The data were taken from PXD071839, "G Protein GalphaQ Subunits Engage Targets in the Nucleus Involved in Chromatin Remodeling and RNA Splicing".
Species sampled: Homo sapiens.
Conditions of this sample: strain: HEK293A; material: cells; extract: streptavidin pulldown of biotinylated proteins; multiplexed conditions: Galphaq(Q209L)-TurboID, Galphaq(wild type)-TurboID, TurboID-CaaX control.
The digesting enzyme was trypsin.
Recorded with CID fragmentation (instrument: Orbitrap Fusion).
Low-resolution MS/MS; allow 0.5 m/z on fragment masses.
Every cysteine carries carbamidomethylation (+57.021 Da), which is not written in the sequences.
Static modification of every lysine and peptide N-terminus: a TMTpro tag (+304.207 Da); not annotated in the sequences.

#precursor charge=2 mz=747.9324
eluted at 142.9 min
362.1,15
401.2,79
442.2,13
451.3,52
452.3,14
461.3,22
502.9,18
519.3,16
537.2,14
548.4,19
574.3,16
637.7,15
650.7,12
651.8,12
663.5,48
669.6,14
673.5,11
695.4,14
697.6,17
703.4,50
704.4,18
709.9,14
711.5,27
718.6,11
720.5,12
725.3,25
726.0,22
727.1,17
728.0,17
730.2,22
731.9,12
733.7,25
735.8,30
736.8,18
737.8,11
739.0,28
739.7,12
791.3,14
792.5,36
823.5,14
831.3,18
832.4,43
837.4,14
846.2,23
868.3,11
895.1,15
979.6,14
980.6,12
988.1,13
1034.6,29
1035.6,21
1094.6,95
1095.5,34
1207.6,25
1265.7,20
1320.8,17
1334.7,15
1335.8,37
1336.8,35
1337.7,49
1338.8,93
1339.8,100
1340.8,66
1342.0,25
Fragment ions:
401.2: y3 +LIR
663.5: y5 +FD
792.5: y6 +E
1034.6: y8 +LE
362.1: b1 +G
461.3: b2 +V
574.3: b3 +L
703.4: b4 +E
832.4: b5 +E
979.6: b6 +F
1094.6: b7 +D
1207.6: b8 +L
1320.8: b9 +I
739.0: prec-H2O++
704.4: b4 iso1
1035.6: y8 iso1
1095.5: b7 iso1
Interpretation: GVLEEFDLIR
Assignment confidence: confident, 99%
Lower-ranked matches: none
PTMs: only the fixed ones; Elemental formula: C62[13C]7H112N14[15N]2O20; Monoisotopic mass: 1493.8414 Da; Precursor mass error: +5.9 ppm; Backbone bonds with an ion: 9 of 9; Protein match: Breast cancer type 2 susceptibility protein (BRCA2, P51587); Location: 2078-2087